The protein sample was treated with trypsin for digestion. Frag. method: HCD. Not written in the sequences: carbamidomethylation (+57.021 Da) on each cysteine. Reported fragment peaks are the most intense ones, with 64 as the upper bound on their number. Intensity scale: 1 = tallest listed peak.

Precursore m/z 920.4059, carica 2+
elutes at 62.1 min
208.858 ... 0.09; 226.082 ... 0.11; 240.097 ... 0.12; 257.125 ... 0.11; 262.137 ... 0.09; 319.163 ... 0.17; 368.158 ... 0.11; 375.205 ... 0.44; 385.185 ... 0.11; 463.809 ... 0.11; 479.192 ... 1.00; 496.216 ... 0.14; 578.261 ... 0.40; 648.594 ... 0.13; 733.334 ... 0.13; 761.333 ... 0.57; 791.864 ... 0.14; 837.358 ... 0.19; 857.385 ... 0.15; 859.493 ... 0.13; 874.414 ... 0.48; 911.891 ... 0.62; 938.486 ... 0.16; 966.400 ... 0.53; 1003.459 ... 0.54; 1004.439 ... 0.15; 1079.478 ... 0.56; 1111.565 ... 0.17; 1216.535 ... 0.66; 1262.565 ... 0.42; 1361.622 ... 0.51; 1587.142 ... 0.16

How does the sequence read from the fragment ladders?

The precursor's neutral mass is 1838.797 Da, given m/z 920.4059 and charge 2+.

Reading from the C-terminal end, the y series starts at water plus a proton (19.018):
y2 262.137: +243.119 = a gap that may be D + K, or G + W, or R + S (this step gives no order)
y3 319.163: +57.026 = G
y4 479.192: +160.029 = C(+57.02)
y5 578.261: +99.069 = V
y7 837.358: +259.097 = a gap that may be C(+57.02) + V, or M + Q (this step gives no order)
y8 966.400: +129.042 = E
y9 1079.478: +113.078 = L/I
y10 1216.535: +137.057 = H
Delta mass, final y ion to intact peptide (MH+): 623.27 = a stretch of undetermined residues

b series read N-terminus first; origin at a proton (1.007):
b? 240.097: +239.090 = a stretch of undetermined residues
b? 368.158: +128.061 = Q
b? 496.216: +128.058 = Q
b? 761.333: +265.117 = a gap that may be H + Q (this step gives no order)
b? 874.414: +113.081 = L/I
b? 1003.459: +129.045 = E
b? 1262.565: +259.106 = a gap that may be C(+57.02) + V, or M + Q (this step gives no order)
b? 1361.622: +99.057 = V

Joining the ladders at b 496.216 and y 1216.535: 128.06 = Q

That gives <gap 239.090>QQQHLE<gap 259.106>VCG<gap 243.119>; these steps do not settle the rest. I and L are not distinguished.

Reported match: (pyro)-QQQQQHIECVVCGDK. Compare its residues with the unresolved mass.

(pyro)-QQ weighs 239.091, for the gap of 239.090.
C(cam)V weighs 259.099, for the gap of 259.106.
DK weighs 243.122, for the gap of 243.119.
The peptide's calculated mass is 1838.804 Da.

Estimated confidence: 99%
Interpreted peaks: y4+ = 479.19, y10+ = 1216.54, prec-NH3++ = 911.89, b6+ = 761.33, y9+ = 1079.48, b8+ = 1003.46, y8+ = 966.40, b11+ = 1361.62, b7+ = 874.41, b10+ = 1262.57, y5+ = 578.26, y7+ = 837.36, y3+ = 319.16, b7-NH3+ = 857.39, y13-H2O++ = 791.86, b4+ = 496.22, a6+ = 733.33, b2+ = 240.10, b3+ = 368.16, internal QQQ = 385.19, internal QQ = 257.13, y2+ = 262.14